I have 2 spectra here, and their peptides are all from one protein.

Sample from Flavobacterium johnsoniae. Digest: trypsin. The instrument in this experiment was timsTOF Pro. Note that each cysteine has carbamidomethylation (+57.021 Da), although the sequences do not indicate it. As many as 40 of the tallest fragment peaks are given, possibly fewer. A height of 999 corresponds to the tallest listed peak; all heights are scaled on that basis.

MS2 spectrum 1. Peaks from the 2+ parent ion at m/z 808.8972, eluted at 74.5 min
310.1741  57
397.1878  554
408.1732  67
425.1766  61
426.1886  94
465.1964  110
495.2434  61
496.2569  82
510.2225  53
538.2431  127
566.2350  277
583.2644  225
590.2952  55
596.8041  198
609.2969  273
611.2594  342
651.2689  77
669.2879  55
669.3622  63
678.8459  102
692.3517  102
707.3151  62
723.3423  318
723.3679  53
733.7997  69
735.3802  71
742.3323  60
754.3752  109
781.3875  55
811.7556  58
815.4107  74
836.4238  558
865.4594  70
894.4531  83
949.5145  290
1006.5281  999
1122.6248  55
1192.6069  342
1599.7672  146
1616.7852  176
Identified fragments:
310.1741,y2
397.1878,a4
425.1766,b4
583.2644,a5
596.8041,y10²⁺
609.2969,y5
611.2594,b5
723.3423,y6
836.4238,y7
894.4531,b8
949.5145,y8
1006.5281,y9
1192.6069,y10
1616.7852,prec
Candidate: GFGYWGILNNNAYK (confidence 99%)

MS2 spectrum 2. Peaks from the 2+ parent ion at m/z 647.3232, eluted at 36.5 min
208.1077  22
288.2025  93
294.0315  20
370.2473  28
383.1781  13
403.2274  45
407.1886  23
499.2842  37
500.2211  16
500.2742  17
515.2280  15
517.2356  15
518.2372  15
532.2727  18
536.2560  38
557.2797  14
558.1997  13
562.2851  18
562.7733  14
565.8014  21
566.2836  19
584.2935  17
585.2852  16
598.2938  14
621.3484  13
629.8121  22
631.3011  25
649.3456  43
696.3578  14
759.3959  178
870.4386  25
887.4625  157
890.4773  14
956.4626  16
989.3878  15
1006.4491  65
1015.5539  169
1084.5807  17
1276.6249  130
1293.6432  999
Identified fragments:
288.2025,y2
370.2473,internal KQL
403.2274,y3
407.1886,b3
499.2842,y8-H2O²⁺
517.2356,b4-H2O
532.2727,y4
557.2797,y9-NH3²⁺
565.8014,y9²⁺
631.3011,b5-NH3
759.3959,y6
870.4386,y7-NH3
887.4625,y7
1006.4491,b8
1015.5539,y8
1293.6432,prec
Candidate: YDKQLNEDLR (confidence 99%)

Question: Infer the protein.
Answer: Porin (SAMN05444388_101124, A0A1M5FVJ1).

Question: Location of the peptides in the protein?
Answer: YDKQLNEDLR (257-266), GFGYWGILNNNAYK (291-304).

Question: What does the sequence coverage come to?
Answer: Residues covered: 24; residues in the protein: 483; coverage: 5%.